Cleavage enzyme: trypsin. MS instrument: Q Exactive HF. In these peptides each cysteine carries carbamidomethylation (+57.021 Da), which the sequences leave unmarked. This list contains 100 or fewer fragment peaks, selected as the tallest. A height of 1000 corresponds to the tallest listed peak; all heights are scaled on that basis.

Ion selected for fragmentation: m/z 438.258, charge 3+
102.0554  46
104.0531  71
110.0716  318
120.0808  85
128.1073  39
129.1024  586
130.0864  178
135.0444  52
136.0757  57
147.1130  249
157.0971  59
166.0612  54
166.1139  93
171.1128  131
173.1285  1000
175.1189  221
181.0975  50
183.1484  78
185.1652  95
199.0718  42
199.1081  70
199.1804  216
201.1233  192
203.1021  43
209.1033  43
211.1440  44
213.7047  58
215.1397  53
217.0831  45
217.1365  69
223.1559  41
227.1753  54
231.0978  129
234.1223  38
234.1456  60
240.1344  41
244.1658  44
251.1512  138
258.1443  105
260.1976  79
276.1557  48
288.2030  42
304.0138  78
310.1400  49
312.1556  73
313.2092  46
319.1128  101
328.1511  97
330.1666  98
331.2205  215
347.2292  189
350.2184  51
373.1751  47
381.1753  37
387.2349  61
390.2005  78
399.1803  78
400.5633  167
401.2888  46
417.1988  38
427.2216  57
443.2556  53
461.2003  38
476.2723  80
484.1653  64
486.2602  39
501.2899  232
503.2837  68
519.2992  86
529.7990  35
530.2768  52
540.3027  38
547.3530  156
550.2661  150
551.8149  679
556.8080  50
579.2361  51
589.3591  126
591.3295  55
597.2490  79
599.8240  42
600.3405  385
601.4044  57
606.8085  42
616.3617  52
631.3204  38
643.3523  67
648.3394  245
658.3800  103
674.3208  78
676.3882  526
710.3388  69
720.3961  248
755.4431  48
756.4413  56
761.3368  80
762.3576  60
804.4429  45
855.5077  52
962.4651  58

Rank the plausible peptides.
IPTEVLITDRR
Certainty: very high

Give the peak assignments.
y(9)^2+	551.8149
y(10)^2+	600.3405
y(8)^2+	501.2899
y(1)	175.1189
y(2)	331.2205
y(10)^3+	400.5633
internal TEV	330.1666
internal PTE	328.1511
y(2)^2+	166.1139
a(2)	183.1484
internal TEV-H2O	312.1556
y(5)-NH3	643.3523
y(6)^2+	387.2349
internal PTEV	427.2216
y(6)-NH3	756.4413
y(10)-H2O^2+	591.3295
y(7)-NH3	855.5077
internal PTE-H2O	310.1400
imm(E)	102.0554
y(2)-H2O	313.2092
b(2)	211.1440
b(5)	540.3027
Probably mixed in: GVMLESLK (2+, m/z 438.75): y(1) 147.1130, b(2) 157.0971, y(2) 260.1976, y(3) 347.2292, y(4) 476.2723, y(5) 589.3591, y(6) 720.3961